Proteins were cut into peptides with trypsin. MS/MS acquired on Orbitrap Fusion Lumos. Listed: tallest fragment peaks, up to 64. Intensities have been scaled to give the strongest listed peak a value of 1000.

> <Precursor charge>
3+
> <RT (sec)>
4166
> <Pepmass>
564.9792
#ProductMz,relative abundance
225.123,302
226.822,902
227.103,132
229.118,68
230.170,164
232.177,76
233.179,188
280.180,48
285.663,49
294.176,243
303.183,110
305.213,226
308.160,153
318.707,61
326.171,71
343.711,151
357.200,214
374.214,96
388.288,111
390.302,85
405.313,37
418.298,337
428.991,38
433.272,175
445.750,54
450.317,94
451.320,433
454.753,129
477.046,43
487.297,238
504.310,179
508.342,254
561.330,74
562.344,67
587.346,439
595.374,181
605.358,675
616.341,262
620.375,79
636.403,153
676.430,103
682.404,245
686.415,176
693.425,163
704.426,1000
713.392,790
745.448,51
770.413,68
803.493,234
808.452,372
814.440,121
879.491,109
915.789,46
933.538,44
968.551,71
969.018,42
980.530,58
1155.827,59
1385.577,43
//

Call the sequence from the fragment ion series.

The precursor, m/z 564.9792 with charge state 3+, has neutral mass 1691.916 Da.

The y ladder begins at 19.018 (water plus a proton) and is read from the C-terminus:
y? 374.214: +355.196 = a stretch that the mass alone does not identify
y? 487.297: +113.083 = L/I
y? 616.341: +129.044 = E
y? 713.392: +97.051 = P
y? 814.440: +101.048 = T
Intact peptide (MH+) less the final y ion: 878.48 = a stretch that the mass alone does not identify

b series, reading in from the N-terminus, initial value a proton (1.007):
b1 418.298: +417.291 = L/I with the terminal +304.21
b3 636.403: +218.105 = a gap consistent with A + F
b4 693.425: +57.022 = G
b5 808.452: +115.027 = maybe D
b6 879.491: +71.039 = A
b7 980.530: +101.039 = T

From these steps alone: [+304.2071]-L[gap 218.105]G[gap 115.027]ATPEL[gap 355.196]. Mass does not tell L from I, so L stands for either.

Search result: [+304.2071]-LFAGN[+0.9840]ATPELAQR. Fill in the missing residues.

FA accounts for the 218.105 gap (calc. 218.106).
N[+0.9840] accounts for the 115.027 gap (calc. 115.027).
AQR accounts for the 355.196 gap (calc. 355.197).
Calculated mass 1691.917 Da; observed 1691.916 Da.

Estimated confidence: 99%
Labelled peaks:
374.214  y3+
487.297  y4+
616.341  y5+
713.392  y6+
357.200  y6++
814.440  y7+
418.298  b1+
636.403  b3+
693.425  b4+
808.452  b5+
879.491  b6+
980.530  b7+
390.302  a1+
305.213  whole tag